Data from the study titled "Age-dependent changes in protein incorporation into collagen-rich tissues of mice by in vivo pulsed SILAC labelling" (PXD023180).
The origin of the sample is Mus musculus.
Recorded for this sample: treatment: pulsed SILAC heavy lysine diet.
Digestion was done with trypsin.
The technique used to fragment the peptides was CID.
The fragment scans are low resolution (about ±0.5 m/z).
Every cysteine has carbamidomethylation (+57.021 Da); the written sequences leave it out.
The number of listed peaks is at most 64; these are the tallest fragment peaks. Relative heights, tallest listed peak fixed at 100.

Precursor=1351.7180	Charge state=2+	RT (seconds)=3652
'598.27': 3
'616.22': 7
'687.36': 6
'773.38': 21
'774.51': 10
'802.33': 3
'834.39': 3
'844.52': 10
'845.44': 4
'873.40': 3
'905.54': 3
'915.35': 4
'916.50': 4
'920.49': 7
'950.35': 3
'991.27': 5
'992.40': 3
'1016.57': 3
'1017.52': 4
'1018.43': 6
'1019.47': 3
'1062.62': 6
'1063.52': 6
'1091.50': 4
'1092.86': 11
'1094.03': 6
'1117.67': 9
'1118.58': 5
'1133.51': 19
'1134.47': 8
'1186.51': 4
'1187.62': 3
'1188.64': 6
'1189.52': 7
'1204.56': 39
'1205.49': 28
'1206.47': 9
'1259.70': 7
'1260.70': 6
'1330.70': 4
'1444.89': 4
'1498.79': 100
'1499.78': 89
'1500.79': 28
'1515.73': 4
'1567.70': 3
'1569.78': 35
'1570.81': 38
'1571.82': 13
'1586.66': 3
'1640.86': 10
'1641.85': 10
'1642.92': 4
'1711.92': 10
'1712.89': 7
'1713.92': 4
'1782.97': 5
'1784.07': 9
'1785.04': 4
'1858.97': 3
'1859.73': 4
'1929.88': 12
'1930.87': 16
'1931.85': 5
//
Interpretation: AFLADPSAFAAAAPAAAATTAAPAAAAAPAK(+6) (0.99)
Formula: C116[13C]6H190N32O37
Mass error: +1.6 ppm
Cleavages seen: 13 of 30
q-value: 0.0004
Taxon: Mus musculus
Precursor neutral mass: 2701.421 Da
Residues whose order the peaks leave open: A1-D5, P6-F9, P14-A15, A22-K31
Fragment matches: y10+ 844.52, y11+ 915.35, y12+ 1016.57, y13+ 1117.67, y14+ 1188.64, y15+ 1259.70, y16+ 1330.70, y18+ 1498.79, y19+ 1569.78, y20+ 1640.86, y21+ 1711.92, y22+ 1782.97, y26++ 1092.86, b9+ 920.49, b11+ 1062.62, b12+ 1133.51, b13+ 1204.56, b21+ 1858.97, b6-NH3+ 598.27, b13-H2O+ 1186.51, b18-H2O+ 1567.70, b8+ or y9+ 773.38, b22+ or y23+ 1929.88, y10+ isotope 845.44, y13+ isotope 1118.58, b12+ isotope 1134.47, b13-H2O+ isotope 1187.62, b13+ isotope 1205.49, y15+ isotope 1260.70, y18+ isotope 1499.78, y19+ isotope 1570.81, y20+ isotope 1641.85, y21+ isotope 1712.89